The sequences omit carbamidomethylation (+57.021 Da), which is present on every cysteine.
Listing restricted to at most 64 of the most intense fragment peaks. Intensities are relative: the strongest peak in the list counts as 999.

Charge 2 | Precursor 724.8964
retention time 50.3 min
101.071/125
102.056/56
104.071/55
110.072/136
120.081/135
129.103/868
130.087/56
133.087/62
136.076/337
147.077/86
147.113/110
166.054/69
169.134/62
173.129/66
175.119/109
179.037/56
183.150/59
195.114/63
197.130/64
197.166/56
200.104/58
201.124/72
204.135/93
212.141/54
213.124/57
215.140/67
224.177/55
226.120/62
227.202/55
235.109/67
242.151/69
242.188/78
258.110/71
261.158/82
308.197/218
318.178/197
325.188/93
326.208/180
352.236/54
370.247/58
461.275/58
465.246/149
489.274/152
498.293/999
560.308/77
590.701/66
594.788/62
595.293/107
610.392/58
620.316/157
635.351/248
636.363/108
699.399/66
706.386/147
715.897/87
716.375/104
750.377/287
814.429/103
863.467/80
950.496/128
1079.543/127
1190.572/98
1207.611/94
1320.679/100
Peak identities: immonium Q = 101.071, immonium E = 102.056, immonium F = 120.081, y1-H2O = 129.103, y1-NH3 = 130.087, y1 = 147.113, y2 = 204.135, b2-H2O = 224.177, b2 = 242.188, y3 = 261.158, y4 = 318.178, b3-H2O = 352.236, b3 = 370.247, y5 = 465.246, y12-H2O^2 = 595.293, y7 = 635.351, b6 = 699.399, precursor-H2O^2 = 715.897, precursor-NH3^2 = 716.375, y8 = 750.377, b7 = 814.429, y9 = 863.467, y10 = 950.496, y11 = 1079.543, y12-NH3 = 1190.572, y12 = 1207.611, y13 = 1320.679
Best hit: KLQESLN(+0.98)GLFGGGK (prob. 99%)
Modified residues: deamidation on N7
Formula: C64H105N17O21
Calculated mass: 1447.7671 Da
Precursor error: +7.7 ppm
Matched intensity: 47%
Bond coverage: 12 of 13
Precursor neutral mass: 1447.778 Da

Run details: Digestion enzyme: trypsin. MS/MS on Q Exactive, fragmentation by HCD.